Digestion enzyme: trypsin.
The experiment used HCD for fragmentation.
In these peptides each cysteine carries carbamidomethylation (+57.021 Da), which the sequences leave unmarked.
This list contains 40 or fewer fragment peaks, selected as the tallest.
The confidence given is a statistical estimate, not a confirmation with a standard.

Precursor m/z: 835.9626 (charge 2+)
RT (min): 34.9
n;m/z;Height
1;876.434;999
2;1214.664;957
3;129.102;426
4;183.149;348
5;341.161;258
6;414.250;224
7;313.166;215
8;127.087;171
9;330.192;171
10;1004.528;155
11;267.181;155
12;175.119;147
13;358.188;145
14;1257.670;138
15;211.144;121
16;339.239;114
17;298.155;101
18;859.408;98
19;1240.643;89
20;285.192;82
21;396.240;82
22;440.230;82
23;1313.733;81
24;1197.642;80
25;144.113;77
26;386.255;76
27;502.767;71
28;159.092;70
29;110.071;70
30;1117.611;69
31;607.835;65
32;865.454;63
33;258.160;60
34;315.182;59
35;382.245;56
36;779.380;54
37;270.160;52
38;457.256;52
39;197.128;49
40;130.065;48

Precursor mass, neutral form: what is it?
1669.911 Da, the result of (m/z minus 1.00728) times 2.

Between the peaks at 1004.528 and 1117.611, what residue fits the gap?
They sit 113.083 apart, and that matches leucine or isoleucine (L/I) (residue mass 113.084).

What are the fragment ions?
y1 +R 175.119 | y7 779.380 | y8 +P 876.434 | y9 +K 1004.528 | y9++ 502.767 | y10 +I 1117.611 | y11 +P 1214.664 | y11++ 607.835 | y12 +V 1313.733 | b2 +(+43.01)-KW 358.188 | b3 +V 457.256 | y8-NH3 859.408 | y11-NH3 1197.642 | b2-NH3 341.161 | b3-NH3 440.230 | a1 144.113 | a2 330.192 | int. PI-CO 183.149 | int. VP 197.128 | int. PI 211.144 | int. PIK 339.239 | Imm-W 159.092

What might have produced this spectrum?
(+43.01)-KWVPIKPGQQGFSR (confidence 98%)

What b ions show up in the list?
b2 and b3.

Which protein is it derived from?
Ena/VASP-like protein (EVL, Q9UI08), residues 22 to 35.